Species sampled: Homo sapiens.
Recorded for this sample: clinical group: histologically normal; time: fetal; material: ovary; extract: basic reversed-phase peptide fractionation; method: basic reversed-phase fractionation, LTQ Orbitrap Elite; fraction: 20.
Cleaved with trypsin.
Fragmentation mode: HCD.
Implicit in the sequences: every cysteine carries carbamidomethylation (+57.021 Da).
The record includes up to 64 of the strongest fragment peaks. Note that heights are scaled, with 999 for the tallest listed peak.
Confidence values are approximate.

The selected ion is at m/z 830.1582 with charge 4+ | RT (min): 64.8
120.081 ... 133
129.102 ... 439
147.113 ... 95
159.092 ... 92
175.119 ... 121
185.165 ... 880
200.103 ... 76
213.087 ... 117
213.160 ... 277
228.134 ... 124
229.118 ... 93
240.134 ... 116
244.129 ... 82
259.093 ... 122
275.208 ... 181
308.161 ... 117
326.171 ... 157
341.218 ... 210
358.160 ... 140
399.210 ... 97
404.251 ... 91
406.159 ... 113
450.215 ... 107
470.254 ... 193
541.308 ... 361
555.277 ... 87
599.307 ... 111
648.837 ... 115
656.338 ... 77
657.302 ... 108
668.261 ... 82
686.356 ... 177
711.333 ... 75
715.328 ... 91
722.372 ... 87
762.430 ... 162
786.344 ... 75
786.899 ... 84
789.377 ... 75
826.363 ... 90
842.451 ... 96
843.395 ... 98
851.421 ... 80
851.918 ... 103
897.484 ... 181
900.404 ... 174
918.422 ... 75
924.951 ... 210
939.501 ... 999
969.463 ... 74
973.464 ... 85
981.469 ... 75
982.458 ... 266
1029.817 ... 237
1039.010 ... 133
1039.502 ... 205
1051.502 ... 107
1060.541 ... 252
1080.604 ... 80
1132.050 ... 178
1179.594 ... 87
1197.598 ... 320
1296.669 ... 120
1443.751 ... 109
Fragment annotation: 147.113 y1 | 275.208 y2 | 404.251 y3 | 541.308 y4 | 656.338 y5 | 897.484 y7 | 1060.541 y8 | 1197.598 y9 | 599.307 y9^2 | 1296.669 y10 | 648.837 y10^2 | 1443.751 y11 | 722.372 y11^2 | 786.899 y12^2 | 851.421 y13^2 | 924.951 y14^2 | 982.458 y15^2 | 1039.010 y16^2 | 213.160 b2 | 341.218 b3 | 129.102 y1-18 | 1179.594 y9-18 | 973.464 y15-18^2 | 1051.502 b19-18^2 | 185.165 a2 | 200.103 int(QA) | 228.134 int(VQ) | 229.118 int(DL) | 244.129 int(DK) | 259.093 int(EE) | 406.159 int(FEE) | 120.081 F immonium | 851.918 y13^2 13C | 1039.502 y16^2 13C
Suggested sequence: IVQAGDKDLDGQLDFEEFVHYLQDHEKK isolated at M+1 [very likely]; else IVQAGDKDLDGQ[Deamidated]LDFEEFVHYLQDHEKK [long shot]
The extra dalton could be deamidation or an isotope peak.
Theoretical neutral mass: 3315.6048 Da
Intensity explained: 58%
Neutral mass: 3316.604 Da (M+1 peak)